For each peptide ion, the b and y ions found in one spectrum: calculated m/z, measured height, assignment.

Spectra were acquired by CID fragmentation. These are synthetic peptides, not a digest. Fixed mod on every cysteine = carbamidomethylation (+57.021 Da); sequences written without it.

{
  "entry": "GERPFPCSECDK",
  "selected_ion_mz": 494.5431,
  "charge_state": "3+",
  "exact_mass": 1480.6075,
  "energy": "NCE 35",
  "peaks": [[147.113, 1, "y1"], [172.090, 1, "b3^2"], [187.071, 2, "b2"], [211.589, 1, "y3^2"], [262.140, 2, "y2"], [276.110, 1, "y4^2"], [294.150, 6, "b5^2"], [319.626, 6, "y5^2"], [342.677, 29, "b6^2"], [343.172, 29, "b3"], [399.641, 1, "y6^2"], [422.692, 47, "b7^2"], [440.225, 4, "b4"], [448.168, 100, "y7^2"], [466.208, 15, "b8^2"], [521.702, 2, "y8^2"], [530.729, 3, "b9^2"], [551.213, 8, "y4"], [570.228, 9, "y9^2"], [587.294, 75, "b5"], [610.745, 4, "b10^2"], [638.245, 40, "y5"], [648.279, 9, "y10^2"], [668.258, 3, "b11^2"], [684.346, 1, "b6"], [712.800, 1, "y11^2"], [798.276, 11, "y6"], [844.377, 2, "b7"], [895.328, 7, "y7"], [931.409, 1, "b8"], [1060.452, 1, "b9"]]
}

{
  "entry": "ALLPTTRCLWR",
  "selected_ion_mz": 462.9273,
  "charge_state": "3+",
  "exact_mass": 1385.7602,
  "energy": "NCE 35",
  "peaks": [[175.119, 1, "y1"], [185.128, 11, "b2"], [298.213, 12, "b3"], [361.198, 1, "y2"], [377.235, 1, "b7^2"], [395.711, 1, "y5^2"], [446.235, 1, "y6^2"], [457.250, 3, "b8^2"], [474.282, 1, "y3"], [496.758, 1, "y7^2"], [513.792, 1, "b9^2"], [545.285, 100, "y8^2"], [597.361, 1, "b6"], [601.827, 71, "y9^2"], [606.832, 1, "b10^2"], [634.313, 1, "y4"], [658.369, 1, "y10^2"], [753.462, 1, "b7"], [790.414, 1, "y5"], [992.509, 1, "y7"]]
}

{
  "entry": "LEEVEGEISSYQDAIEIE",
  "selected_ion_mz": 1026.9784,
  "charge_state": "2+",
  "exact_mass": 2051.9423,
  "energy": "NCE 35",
  "peaks": [[372.177, 10, "b3"], [390.187, 13, "y3"], [471.245, 7, "b4"], [503.271, 7, "y4"], [574.308, 3, "y5"], [600.288, 7, "b5"], [657.309, 6, "b6"], [689.335, 7, "y6"], [786.352, 49, "b7"], [817.394, 26, "y7"], [899.436, 100, "b8"], [980.457, 43, "y8"], [986.468, 47, "b9"], [1067.489, 22, "y9"], [1073.500, 30, "b10"], [1154.521, 77, "y10"], [1236.563, 22, "b11"], [1267.605, 56, "y11"], [1364.622, 17, "b12"], [1396.648, 4, "y12"], [1453.669, 13, "y13"], [1479.649, 8, "b13"], [1550.686, 13, "b14"], [1582.712, 7, "y14"], [1663.770, 54, "b15"], [1681.780, 3, "y15"], [1792.812, 25, "b16"], [1810.823, 3, "y16"], [1905.896, 1, "b17"]]
}

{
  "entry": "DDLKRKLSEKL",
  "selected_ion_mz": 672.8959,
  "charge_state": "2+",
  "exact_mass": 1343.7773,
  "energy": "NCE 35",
  "peaks": [[231.061, 1, "b2"], [260.197, 5, "y2"], [295.181, 1, "y5^2"], [344.145, 1, "b3"], [359.229, 1, "y6^2"], [389.239, 1, "y3"], [435.264, 1, "b7^2"], [437.279, 1, "y7^2"], [472.240, 1, "b4"], [476.271, 5, "y4"], [478.780, 1, "b8^2"], [501.327, 6, "y8^2"], [543.301, 10, "b9^2"], [557.869, 57, "y9^2"], [589.356, 5, "y5"], [607.349, 100, "b10^2"], [615.382, 37, "y10^2"], [628.341, 3, "b5"], [717.451, 3, "y6"], [756.436, 5, "b6"], [869.520, 9, "b7"], [873.552, 5, "y7"], [956.552, 2, "b8"], [1001.647, 2, "y8"], [1085.595, 13, "b9"], [1114.731, 1, "y9"], [1213.690, 1, "b10"]]
}

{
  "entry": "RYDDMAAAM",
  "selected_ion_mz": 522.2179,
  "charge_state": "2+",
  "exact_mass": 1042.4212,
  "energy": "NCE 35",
  "peaks": [[150.058, 7, "y1"], [221.095, 21, "y2"], [292.133, 4, "y3"], [320.172, 1, "b2"], [341.137, 1, "b5^2"], [363.170, 3, "y4"], [376.655, 2, "b6^2"], [412.174, 31, "b7^2"], [435.199, 1, "b3"], [447.692, 100, "b8^2"], [494.210, 4, "y5"], [550.226, 1, "b4"], [609.237, 1, "y6"], [681.266, 4, "b5"], [724.264, 1, "y7"], [752.303, 15, "b6"], [823.340, 59, "b7"], [887.327, 1, "y8"], [894.377, 73, "b8"]]
}

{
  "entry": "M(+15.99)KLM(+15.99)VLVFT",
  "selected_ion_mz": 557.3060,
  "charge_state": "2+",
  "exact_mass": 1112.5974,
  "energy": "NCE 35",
  "peaks": [[267.134, 33, "y2"], [276.138, 1, "b2"], [318.166, 1, "b5^2"], [366.202, 3, "y3"], [374.708, 3, "b6^2"], [389.222, 1, "b3"], [424.243, 15, "b7^2"], [479.286, 5, "y4"], [483.788, 15, "y8^2"], [497.777, 100, "b8^2"], [536.257, 3, "b4"], [578.355, 1, "y5"], [635.326, 7, "b5"], [725.390, 1, "y6"], [748.410, 13, "b6"], [838.474, 2, "y7"], [847.478, 62, "b7"], [966.569, 1, "y8"], [994.546, 7, "b8"]]
}

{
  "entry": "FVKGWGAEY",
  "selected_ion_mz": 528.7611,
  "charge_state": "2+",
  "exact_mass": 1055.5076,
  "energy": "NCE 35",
  "peaks": [[182.081, 31, "y1"], [247.144, 31, "b2"], [309.674, 1, "b5^2"], [311.124, 11, "y2"], [338.184, 2, "b6^2"], [373.703, 8, "b7^2"], [375.239, 4, "b3"], [382.161, 6, "y3"], [432.261, 4, "b4"], [438.224, 71, "b8^2"], [439.182, 22, "y4"], [455.227, 3, "y8^2"], [618.340, 22, "b5"], [625.262, 3, "y5"], [675.361, 5, "b6"], [682.283, 9, "y6"], [746.398, 38, "b7"], [810.378, 100, "y7"], [875.441, 70, "b8"], [909.446, 5, "y8"]]
}

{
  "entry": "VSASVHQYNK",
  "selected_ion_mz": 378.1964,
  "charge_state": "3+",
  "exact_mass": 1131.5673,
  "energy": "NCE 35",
  "peaks": [[131.081, 1, "y2^2"], [147.113, 1, "y1"], [187.108, 18, "b2"], [212.613, 1, "y3^2"], [258.145, 1, "b3"], [261.156, 1, "y2"], [276.642, 1, "y4^2"], [291.156, 2, "b6^2"], [345.172, 1, "y5^2"], [345.177, 1, "b4"], [355.185, 1, "b7^2"], [394.706, 3, "y6^2"], [424.219, 1, "y3"], [438.222, 10, "y7^2"], [444.245, 1, "b5"], [473.741, 89, "y8^2"], [493.738, 1, "b9^2"], [517.257, 100, "y9^2"], [552.278, 2, "y4"], [581.304, 1, "b6"], [689.337, 1, "y5"], [709.363, 1, "b7"], [788.405, 1, "y6"], [875.437, 1, "y7"]]
}

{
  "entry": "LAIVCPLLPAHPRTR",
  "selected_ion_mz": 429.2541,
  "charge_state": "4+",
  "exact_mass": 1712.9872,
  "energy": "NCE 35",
  "peaks": [[175.119, 1, "y1"], [177.112, 1, "y4^3"], [185.128, 4, "b2"], [246.477, 1, "y6^3"], [265.164, 1, "y4^2"], [276.167, 1, "y2"], [278.828, 11, "y7^3"], [298.213, 1, "b3"], [316.523, 3, "y8^3"], [333.693, 1, "y5^2"], [354.217, 1, "y9^3"], [369.212, 2, "y6^2"], [386.568, 11, "y10^3"], [397.281, 3, "b4"], [417.738, 100, "y7^2"], [439.912, 4, "y11^3"], [472.935, 5, "y12^3"], [474.280, 32, "y8^2"], [480.283, 1, "b13^3"], [513.966, 1, "b14^3"], [529.320, 2, "y4"], [530.822, 2, "y9^2"], [534.308, 5, "y14^3"], [557.312, 4, "b5"], [579.349, 14, "y10^2"], [654.364, 4, "b6"], [659.364, 2, "y11^2"], [666.379, 1, "y5"], [708.898, 1, "y12^2"], [737.417, 1, "y6"], [765.440, 1, "y13^2"], [767.448, 14, "b7"], [770.445, 1, "b14^2"], [880.532, 1, "b8"]]
}

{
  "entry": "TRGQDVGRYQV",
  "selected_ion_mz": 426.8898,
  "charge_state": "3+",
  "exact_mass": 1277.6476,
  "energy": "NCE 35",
  "peaks": [[158.092, 1, "b3^2"], [222.122, 1, "b4^2"], [246.145, 1, "y2"], [258.156, 2, "b2"], [279.635, 7, "b5^2"], [283.158, 1, "y4^2"], [311.669, 11, "y5^2"], [315.178, 35, "b3"], [329.169, 64, "b6^2"], [357.680, 2, "b7^2"], [361.203, 8, "y6^2"], [409.208, 33, "y3"], [418.717, 32, "y7^2"], [435.731, 5, "b8^2"], [443.236, 3, "b4"], [482.746, 1, "y8^2"], [511.257, 1, "y9^2"], [517.262, 6, "b9^2"], [558.263, 10, "b5"], [565.309, 1, "y4"], [581.292, 100, "b10^2"], [589.307, 1, "y10^2"], [622.331, 55, "y5"], [657.331, 2, "b6"], [714.353, 1, "b7"], [721.399, 1, "y6"], [836.426, 1, "y7"], [870.454, 1, "b8"], [1033.517, 1, "b9"]]
}

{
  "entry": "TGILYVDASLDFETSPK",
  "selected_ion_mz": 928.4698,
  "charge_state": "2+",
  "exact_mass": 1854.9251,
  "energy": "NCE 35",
  "peaks": [[272.160, 3, "b3"], [331.198, 5, "y3"], [385.245, 8, "b4"], [432.245, 5, "y4"], [512.253, 1, "y9^2"], [547.772, 1, "y10^2"], [548.308, 18, "b5"], [561.288, 8, "y5"], [605.285, 1, "y11^2"], [647.376, 34, "b6"], [708.356, 27, "y6"], [736.351, 3, "y13^2"], [762.403, 24, "b7"], [823.383, 53, "y7"], [833.440, 23, "b8"], [849.435, 4, "y15^2"], [877.946, 3, "y16^2"], [920.472, 12, "b9"], [936.467, 47, "y8"], [1023.499, 62, "y9"], [1033.556, 16, "b10"], [1094.536, 40, "y10"], [1148.583, 16, "b11"], [1209.563, 100, "y11"], [1295.652, 5, "b12"], [1308.632, 63, "y12"], [1424.694, 6, "b13"], [1471.695, 37, "y13"], [1525.742, 7, "b14"], [1584.779, 4, "y14"], [1612.774, 7, "b15"]]
}

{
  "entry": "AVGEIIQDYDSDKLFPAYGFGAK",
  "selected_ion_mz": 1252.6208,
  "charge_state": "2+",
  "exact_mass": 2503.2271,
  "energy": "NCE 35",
  "peaks": [[357.177, 1, "b4"], [422.240, 3, "y4"], [470.261, 5, "b5"], [479.261, 13, "y5"], [583.345, 5, "b6"], [642.325, 12, "y6"], [657.348, 1, "y12^2"], [700.864, 1, "y13^2"], [711.404, 4, "b7"], [713.362, 6, "y7"], [758.378, 1, "y14^2"], [774.383, 1, "b14^2"], [810.414, 100, "y8"], [826.430, 9, "b8"], [839.909, 2, "y15^2"], [847.917, 1, "b15^2"], [896.444, 1, "b16^2"], [897.423, 1, "y16^2"], [957.483, 44, "y9"], [961.452, 7, "y17^2"], [989.494, 6, "b9"], [1017.994, 18, "y18^2"], [1042.005, 1, "b19^2"], [1070.567, 21, "y10"], [1074.536, 16, "y19^2"], [1104.521, 13, "b10"], [1139.057, 2, "y20^2"], [1144.050, 1, "b21^2"], [1167.568, 23, "y21^2"], [1179.568, 3, "b22^2"], [1191.553, 4, "b11"], [1198.662, 32, "y11"], [1217.102, 2, "y22^2"], [1306.580, 10, "b12"], [1313.689, 6, "y12"], [1400.721, 33, "y13"], [1434.675, 6, "b13"], [1515.748, 14, "y14"], [1547.759, 21, "b14"], [1678.811, 29, "y15"], [1694.827, 56, "b15"], [1791.880, 1, "b16"], [1793.838, 17, "y16"], [1862.917, 4, "b17"], [1921.897, 8, "y17"]]
}

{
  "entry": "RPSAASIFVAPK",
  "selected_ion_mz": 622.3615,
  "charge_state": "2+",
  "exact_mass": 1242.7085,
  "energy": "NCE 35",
  "peaks": [[244.166, 30, "y2"], [254.161, 1, "b2"], [285.653, 1, "b6^2"], [315.203, 10, "y3"], [337.715, 1, "y6^2"], [341.193, 1, "b3"], [342.195, 1, "b7^2"], [381.231, 1, "y7^2"], [412.230, 1, "b4"], [414.271, 3, "y4"], [415.730, 10, "b8^2"], [416.750, 1, "y8^2"], [452.269, 1, "y9^2"], [465.264, 8, "b9^2"], [483.267, 1, "b5"], [500.782, 3, "b10^2"], [544.311, 1, "y11^2"], [549.309, 1, "b11^2"], [561.340, 3, "y5"], [570.299, 1, "b6"], [674.424, 1, "y6"], [683.383, 11, "b7"], [761.456, 1, "y7"], [830.452, 20, "b8"], [832.493, 1, "y8"], [903.530, 1, "y9"], [929.520, 27, "b9"], [990.562, 1, "y10"], [1000.557, 100, "b10"], [1087.615, 6, "y11"], [1097.610, 1, "b11"]]
}

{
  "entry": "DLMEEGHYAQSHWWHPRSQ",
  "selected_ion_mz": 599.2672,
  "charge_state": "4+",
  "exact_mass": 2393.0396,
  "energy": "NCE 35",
  "peaks": [[229.118, 59, "b2"], [234.108, 1, "y2"], [244.135, 7, "y4^2"], [312.664, 4, "y5^2"], [360.159, 13, "b3"], [378.518, 2, "y8^3"], [390.210, 5, "y3"], [405.704, 3, "y6^2"], [406.666, 2, "b7^2"], [407.528, 3, "y9^3"], [450.215, 3, "y10^3"], [473.894, 4, "y11^3"], [487.262, 32, "y4"], [488.197, 12, "b8^2"], [489.201, 14, "b4"], [523.716, 3, "b9^2"], [528.248, 16, "y12^3"], [528.889, 7, "b13^3"], [567.273, 10, "y8^2"], [573.934, 13, "y13^3"], [587.745, 19, "b10^2"], [590.916, 79, "b14^3"], [592.942, 31, "y14^3"], [610.789, 9, "y9^2"], [618.244, 4, "b5"], [624.321, 7, "y5"], [631.261, 7, "b11^2"], [635.956, 100, "y15^3"], [668.953, 2, "b16^3"], [674.818, 14, "y10^2"], [675.265, 14, "b6"], [699.791, 6, "b12^2"], [720.987, 2, "b17^3"], [749.997, 2, "b18^3"], [760.345, 3, "y18^3"], [791.869, 19, "y12^2"], [792.830, 10, "b13^2"], [810.401, 7, "y6"], [812.324, 5, "b7"], [860.398, 4, "y13^2"], [885.870, 1, "b14^2"], [888.909, 3, "y14^2"], [953.430, 8, "y15^2"], [954.400, 9, "b15^2"], [975.388, 1, "b8"], [996.480, 3, "y7"], [1002.926, 1, "b16^2"], [1017.951, 2, "y16^2"], [1046.425, 1, "b9"], [1080.976, 1, "b17^2"], [1083.472, 1, "y17^2"], [1174.483, 1, "b10"]]
}